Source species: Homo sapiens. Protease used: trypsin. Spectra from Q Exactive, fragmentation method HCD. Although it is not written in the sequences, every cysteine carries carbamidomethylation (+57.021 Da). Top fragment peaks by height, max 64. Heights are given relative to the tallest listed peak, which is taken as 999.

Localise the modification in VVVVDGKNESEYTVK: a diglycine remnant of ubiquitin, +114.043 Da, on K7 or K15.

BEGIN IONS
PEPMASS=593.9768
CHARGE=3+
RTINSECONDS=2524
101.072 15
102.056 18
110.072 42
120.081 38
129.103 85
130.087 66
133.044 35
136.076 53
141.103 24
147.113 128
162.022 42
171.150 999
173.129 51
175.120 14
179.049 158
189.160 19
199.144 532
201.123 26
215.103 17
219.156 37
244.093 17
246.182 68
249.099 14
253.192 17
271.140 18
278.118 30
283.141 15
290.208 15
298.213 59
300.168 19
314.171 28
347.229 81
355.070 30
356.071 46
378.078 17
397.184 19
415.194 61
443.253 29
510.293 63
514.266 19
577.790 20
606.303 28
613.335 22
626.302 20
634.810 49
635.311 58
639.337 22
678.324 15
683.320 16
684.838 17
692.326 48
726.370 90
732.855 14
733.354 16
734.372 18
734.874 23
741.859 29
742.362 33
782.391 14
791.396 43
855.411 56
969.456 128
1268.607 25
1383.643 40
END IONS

K7, not K15, is consistent with y1 at 147.113, y3 at 347.229 and y6 at 726.370. The modification sits at K7, so the peptide is VVVVDGK[+114.0429]NESEYTVK.

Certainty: 0.99
Fragment assignments: {"imm(E)": 102.056, "y1-H2O": 129.103, "y1-NH3": 130.087, "imm(Y)": 136.076, "y1": 147.113, "a2": 171.150, "internal TV-CO": 173.129, "b2": 199.144, "internal TV": 201.123, "internal VD": 215.103, "internal NE": 244.093, "y2": 246.182, "b3": 298.213, "internal GK[+114.0429]": 300.168, "internal VVD": 314.171, "y3": 347.229, "internal DGK[+114.0429]": 415.194, "y4": 510.293, "internal VDGK[+114.0429]": 514.266, "y9^2": 606.303, "y10-NH3^2": 626.302, "y10^2": 634.810, "y10^2 13C": 635.311, "y5": 639.337, "y11-H2O^2": 683.320, "y11^2": 692.326, "y6": 726.370, "y12-H2O^2": 732.855, "y12-H2O^2 13C": 733.354, "y12^2": 741.859, "y12^2 13C": 742.362, "y13-H2O^2": 782.391, "y13^2": 791.396, "y7": 855.411, "y8": 969.456, "y10": 1268.607, "y11": 1383.643}